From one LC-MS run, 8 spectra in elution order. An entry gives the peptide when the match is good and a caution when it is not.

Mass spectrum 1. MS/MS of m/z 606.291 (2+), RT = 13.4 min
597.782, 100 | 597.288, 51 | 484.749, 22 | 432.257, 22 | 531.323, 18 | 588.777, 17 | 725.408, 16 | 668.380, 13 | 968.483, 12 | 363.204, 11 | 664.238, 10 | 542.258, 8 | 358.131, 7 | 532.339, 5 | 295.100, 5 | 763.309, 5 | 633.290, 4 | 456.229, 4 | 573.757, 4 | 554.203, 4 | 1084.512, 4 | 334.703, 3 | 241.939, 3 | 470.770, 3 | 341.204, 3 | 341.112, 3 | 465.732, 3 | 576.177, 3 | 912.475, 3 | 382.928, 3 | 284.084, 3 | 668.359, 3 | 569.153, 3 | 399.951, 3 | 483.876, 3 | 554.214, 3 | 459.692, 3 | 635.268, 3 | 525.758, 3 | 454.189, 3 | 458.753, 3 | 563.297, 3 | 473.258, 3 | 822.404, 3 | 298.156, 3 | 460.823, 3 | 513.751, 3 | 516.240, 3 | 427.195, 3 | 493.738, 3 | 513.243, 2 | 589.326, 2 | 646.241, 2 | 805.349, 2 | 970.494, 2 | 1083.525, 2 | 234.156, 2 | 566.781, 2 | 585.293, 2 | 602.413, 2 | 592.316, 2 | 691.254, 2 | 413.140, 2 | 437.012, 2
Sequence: QDGGEGHVGTVR 99%
Chemical formula: C48H78N18O19; Cleavages seen: 7 of 11; Order taken from the database: G9-R12
Fragment annotation:
- b3-NH3, 284.084
- b4-NH3, 341.112
- b4, 358.131
- y7++, 363.204
- y4, 432.257
- y10++, 484.749
- y5, 531.323
- y11++, 542.258
- precursor-H2O++, 597.288
- precursor-NH3++, 597.782
- b7-NH3, 664.238
- y6, 668.380
- y7, 725.408
- b8-NH3, 763.309
- y10, 968.483
- y11, 1083.525

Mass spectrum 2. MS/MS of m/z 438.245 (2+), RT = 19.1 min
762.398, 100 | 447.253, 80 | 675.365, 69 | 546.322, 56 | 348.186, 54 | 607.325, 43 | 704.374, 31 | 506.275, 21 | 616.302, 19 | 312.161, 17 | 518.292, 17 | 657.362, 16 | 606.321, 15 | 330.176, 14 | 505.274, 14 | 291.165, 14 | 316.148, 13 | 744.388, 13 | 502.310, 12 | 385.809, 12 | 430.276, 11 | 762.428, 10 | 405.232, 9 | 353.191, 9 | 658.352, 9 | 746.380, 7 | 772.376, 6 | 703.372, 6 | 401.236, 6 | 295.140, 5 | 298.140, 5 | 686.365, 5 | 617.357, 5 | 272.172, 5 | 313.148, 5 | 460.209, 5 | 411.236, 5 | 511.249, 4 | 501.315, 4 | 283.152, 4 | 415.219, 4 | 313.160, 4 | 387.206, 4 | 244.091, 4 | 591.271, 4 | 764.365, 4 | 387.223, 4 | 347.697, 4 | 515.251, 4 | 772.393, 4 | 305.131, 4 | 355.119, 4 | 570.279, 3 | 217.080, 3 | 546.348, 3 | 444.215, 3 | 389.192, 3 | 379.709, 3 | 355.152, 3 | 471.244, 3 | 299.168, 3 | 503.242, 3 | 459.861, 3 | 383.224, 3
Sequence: LSEVVGSGK 99%
Chemical formula: C37H66N10O14; Cleavages seen: 6 of 8; Order taken from the database: S7-K9
Fragment annotation:
- internal SE, 217.080
- y3, 291.165
- internal SEV-H2O, 298.140
- internal SEV, 316.148
- y4-H2O, 330.176
- y4, 348.186
- internal SEVV, 415.219
- y5, 447.253
- y6, 546.322
- y7, 675.365
- y8-H2O, 744.388
- y8, 762.398

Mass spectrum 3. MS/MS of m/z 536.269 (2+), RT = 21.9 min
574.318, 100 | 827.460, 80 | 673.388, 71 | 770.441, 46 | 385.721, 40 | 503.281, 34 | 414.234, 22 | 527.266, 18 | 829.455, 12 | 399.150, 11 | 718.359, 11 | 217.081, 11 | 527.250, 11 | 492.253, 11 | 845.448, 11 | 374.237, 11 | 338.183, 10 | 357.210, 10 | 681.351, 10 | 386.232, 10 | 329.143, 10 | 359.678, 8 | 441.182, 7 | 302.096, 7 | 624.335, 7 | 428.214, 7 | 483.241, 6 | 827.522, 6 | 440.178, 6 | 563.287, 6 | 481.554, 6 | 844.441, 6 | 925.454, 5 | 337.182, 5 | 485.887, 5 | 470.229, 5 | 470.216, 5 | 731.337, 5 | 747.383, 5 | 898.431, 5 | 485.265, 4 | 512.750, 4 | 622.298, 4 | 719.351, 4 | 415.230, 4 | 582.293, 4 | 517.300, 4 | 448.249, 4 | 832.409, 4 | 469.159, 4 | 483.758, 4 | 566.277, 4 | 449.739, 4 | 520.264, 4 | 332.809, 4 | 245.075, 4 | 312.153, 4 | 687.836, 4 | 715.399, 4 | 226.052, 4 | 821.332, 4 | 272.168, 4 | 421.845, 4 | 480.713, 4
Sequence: DEGPVAEQVK 99%
Chemical formula: C45H74N12O18; Cleavages seen: 6 of 9; Order taken from the database: D1-E2, Q8-K10
Fragment annotation:
- a2, 217.081
- b2, 245.075
- b3, 302.096
- internal AEQ, 329.143
- y3-NH3, 357.210
- y3, 374.237
- y7++, 385.721
- b4, 399.150
- y8++, 414.234
- internal VAEQ, 428.214
- y4-H2O, 485.265
- y4, 503.281
- precursor-H2O++, 527.266
- y5, 574.318
- internal PVAEQV, 624.335
- y6, 673.388
- y7, 770.441
- y8, 827.460

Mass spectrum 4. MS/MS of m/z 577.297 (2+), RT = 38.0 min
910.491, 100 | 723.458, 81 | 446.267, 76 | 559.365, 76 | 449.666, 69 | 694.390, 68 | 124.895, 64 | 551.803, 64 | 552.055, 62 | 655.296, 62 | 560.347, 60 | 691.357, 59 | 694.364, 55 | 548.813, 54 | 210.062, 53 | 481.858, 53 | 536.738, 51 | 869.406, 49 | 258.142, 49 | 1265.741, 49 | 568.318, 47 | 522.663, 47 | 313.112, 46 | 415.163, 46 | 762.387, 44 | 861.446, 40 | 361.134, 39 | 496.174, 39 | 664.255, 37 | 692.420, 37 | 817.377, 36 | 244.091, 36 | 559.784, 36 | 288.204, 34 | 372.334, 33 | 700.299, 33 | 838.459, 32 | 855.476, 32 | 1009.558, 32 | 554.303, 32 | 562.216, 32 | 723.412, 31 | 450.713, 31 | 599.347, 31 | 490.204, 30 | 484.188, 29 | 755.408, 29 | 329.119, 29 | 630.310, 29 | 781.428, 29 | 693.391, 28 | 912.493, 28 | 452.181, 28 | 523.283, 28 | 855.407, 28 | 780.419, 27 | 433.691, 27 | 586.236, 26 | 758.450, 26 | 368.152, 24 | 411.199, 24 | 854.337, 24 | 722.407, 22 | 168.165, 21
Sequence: DQSTYISAIR 90%
Chemical formula: C49H80N14O18; Cleavages seen: 5 of 9; Order taken from the database: D1-Q2, S3-T4, S7-A8, I9-R10
Fragment annotation:
- b2, 244.091
- y2, 288.204
- b3-H2O, 313.112
- y4, 446.267
- y5, 559.365
- y6, 722.407
- y8, 910.491

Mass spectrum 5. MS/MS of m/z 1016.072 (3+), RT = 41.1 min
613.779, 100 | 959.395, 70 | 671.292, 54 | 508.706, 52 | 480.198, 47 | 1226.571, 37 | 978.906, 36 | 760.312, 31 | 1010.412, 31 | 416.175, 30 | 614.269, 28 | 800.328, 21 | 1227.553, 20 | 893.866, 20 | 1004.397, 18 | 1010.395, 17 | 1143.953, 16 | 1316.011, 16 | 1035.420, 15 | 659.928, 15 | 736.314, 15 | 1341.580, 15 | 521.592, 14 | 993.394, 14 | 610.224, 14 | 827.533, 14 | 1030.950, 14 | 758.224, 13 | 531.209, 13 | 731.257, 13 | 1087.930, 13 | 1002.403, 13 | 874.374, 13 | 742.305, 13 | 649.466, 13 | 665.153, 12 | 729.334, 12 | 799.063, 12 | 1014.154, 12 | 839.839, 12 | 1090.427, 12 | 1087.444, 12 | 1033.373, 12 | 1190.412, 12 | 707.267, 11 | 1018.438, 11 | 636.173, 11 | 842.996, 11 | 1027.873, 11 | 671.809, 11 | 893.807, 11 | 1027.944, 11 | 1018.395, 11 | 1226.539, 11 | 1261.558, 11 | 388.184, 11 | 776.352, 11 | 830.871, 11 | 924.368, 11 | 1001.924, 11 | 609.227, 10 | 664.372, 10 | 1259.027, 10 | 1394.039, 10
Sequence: GDSGVDTQNSEGNADEEDPLGPNC[Carbamidomethyl]YYDK 90%
Chemical formula: C123H180N34O55S; Cleavages seen: 9 of 27; Order taken from the database: G1-V5, T7-Q8, N9-E11, G12-D15, P19-L20, P22-K28
Fragment annotation:
- a5, 388.184
- b5, 416.175
- y7++, 480.198
- y8++, 508.706
- b6, 531.209
- y10++, 613.779
- y11++, 671.292
- y5-NH3, 731.257
- b8-H2O, 742.305
- b8, 760.312
- y13++, 800.328
- y7, 959.395
- y17++, 978.906
- precursor-NH3+++, 1010.395
- b11, 1090.427
- y20++, 1143.953
- y10, 1226.539
- y23++, 1316.011
- y11, 1341.580

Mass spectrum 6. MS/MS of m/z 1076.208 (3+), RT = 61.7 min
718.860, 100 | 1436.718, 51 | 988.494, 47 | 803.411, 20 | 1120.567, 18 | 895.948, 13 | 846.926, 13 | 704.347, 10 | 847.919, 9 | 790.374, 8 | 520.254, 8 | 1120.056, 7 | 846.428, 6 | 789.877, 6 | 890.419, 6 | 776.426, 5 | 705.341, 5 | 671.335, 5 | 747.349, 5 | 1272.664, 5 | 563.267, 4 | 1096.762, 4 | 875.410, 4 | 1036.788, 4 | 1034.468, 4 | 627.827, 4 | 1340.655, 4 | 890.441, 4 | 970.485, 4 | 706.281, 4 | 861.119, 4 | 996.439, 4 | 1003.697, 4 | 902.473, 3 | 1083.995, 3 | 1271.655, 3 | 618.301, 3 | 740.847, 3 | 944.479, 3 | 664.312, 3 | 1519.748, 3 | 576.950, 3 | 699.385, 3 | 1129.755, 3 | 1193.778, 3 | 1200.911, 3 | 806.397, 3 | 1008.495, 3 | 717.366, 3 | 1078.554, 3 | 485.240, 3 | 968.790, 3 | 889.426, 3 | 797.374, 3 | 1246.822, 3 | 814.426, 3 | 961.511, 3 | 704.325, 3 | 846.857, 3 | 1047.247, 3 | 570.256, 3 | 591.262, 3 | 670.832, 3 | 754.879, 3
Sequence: VLSSSGSEAAVPSVC[Carbamidomethyl]FLVPPPNQEAQEAVTR 60%
Fragment annotation:
- internal PSVC[Carbamidomethyl]F, 591.262
- b7, 618.301
- internal PSVC[Carbamidomethyl]FL, 704.347
- y13++, 718.860
- b8, 747.349
- b10, 889.426
- b11-H2O, 970.485
- b11, 988.494
- y20++, 1120.056
- b14, 1271.655
- b14 iso1, 1272.664
- y13, 1436.718

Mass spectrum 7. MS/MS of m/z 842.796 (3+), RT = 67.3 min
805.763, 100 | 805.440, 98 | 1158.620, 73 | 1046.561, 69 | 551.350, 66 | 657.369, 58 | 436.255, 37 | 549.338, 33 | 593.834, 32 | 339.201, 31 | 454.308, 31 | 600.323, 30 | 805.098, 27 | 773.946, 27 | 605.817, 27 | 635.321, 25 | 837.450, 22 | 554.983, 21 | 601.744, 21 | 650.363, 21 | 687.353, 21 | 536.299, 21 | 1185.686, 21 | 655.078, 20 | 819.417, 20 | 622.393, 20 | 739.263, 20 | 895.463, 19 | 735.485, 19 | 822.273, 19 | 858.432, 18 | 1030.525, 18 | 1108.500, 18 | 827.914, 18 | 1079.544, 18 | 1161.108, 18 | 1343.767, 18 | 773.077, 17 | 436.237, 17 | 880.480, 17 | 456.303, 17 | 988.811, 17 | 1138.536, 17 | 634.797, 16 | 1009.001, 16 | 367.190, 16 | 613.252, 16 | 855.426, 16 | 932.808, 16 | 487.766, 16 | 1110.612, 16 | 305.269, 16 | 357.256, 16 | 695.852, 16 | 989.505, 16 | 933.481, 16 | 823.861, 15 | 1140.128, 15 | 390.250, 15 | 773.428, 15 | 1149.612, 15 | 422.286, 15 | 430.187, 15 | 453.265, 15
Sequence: LPPQIFNSPFSLPSEHLAPPPLK 90%
Chemical formula: C121H184N28O31; Cleavages seen: 10 of 22; Order taken from the database: P3-Q4, F6-L12, P13-H16, P21-K23
Fragment annotation:
- internal PQI, 339.201
- y3, 357.256
- b4, 436.255
- y4, 454.308
- y10-NH3++, 536.299
- b5, 549.338
- y5, 551.350
- y6, 622.393
- y7, 735.485
- y22+++, 805.098
- y21-H2O++, 1149.612
- y21++, 1158.620
- y11, 1185.686

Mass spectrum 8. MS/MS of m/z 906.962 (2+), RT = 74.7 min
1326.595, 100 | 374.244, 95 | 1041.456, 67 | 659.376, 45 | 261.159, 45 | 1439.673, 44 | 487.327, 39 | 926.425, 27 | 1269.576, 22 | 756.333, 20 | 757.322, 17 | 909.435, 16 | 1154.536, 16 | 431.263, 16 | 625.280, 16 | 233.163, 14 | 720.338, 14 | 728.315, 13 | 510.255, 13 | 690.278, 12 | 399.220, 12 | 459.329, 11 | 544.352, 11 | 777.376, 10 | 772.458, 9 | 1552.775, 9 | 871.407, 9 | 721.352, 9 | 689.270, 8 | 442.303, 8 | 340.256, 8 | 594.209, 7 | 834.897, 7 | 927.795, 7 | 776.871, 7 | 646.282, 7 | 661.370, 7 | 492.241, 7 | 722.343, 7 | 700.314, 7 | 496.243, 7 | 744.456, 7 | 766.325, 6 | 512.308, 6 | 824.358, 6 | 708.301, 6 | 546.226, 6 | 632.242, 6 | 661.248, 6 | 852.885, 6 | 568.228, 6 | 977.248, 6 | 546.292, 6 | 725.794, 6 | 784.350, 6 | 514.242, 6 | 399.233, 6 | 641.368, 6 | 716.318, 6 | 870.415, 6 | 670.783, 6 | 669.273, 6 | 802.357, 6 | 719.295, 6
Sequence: FLILGDIDGLMDEFSK 99%
Chemical formula: C83H129N17O26S; Cleavages seen: 10 of 15; Order taken from the database: F1-L2, G9-L10, E13-K16
Fragment annotation:
- a2, 233.163
- b2, 261.159
- b3, 374.244
- a4, 459.329
- b4, 487.327
- y4-H2O, 492.241
- y4, 510.255
- b5, 544.352
- y5, 625.280
- b6-H2O, 641.368
- b6, 659.376
- y13++, 720.338
- y6, 756.333
- b7, 772.458
- y14++, 776.871
- y14++ iso1, 777.376
- y8, 926.425
- y9, 1041.456
- y10, 1154.536
- y11, 1269.576
- y12, 1326.595
- y13, 1439.673
- y14, 1552.775

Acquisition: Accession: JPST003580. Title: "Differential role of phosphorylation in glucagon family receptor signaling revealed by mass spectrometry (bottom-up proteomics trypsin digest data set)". Species: Homo sapiens. FreeStyle 293-F lysates; anti-FLAG (or streptavidin) enrichment on AssayMap Bravo; reduction, alkylation, trypsin/Lys-C digest; nanoElute C18 80 min gradient on timsTOF Pro, DDA-PASEF and DIA-PASEF; Mascot search and Skyline quantification. Sample conditions: strain: FreeStyle 293-F; material: cells; treatment: biotinylated GCGR antagonist; dose: 1 µM; time: 10 min. Digest: trypsin.